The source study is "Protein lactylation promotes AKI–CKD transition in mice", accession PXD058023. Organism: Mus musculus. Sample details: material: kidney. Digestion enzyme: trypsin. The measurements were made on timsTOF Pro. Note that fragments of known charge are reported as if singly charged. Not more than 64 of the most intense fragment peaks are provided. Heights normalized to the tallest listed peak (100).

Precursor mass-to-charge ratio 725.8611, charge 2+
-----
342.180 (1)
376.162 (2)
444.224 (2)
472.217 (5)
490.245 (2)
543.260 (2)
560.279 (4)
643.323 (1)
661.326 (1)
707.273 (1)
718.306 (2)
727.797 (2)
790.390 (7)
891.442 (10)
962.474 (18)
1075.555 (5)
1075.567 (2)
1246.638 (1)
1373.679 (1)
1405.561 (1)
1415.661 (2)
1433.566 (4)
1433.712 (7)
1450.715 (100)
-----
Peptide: GFGNIATNEDAK[hydroxyisobutyryl]K (long shot, 35%) / something unlisted (likely, 65%)
Measured neutral mass: 1449.708 Da
Fragment assignments: 790.390 (y6) | 891.442 (y7) | 962.474 (y8) | 1075.567 (y9) | 1246.638 (y11) | 376.162 (b4) | 560.279 (b6) | 661.326 (b7) | 472.217 (b5-NH3) | 543.260 (b6-NH3) | 643.323 (b7-H2O) | 1450.715 (parent)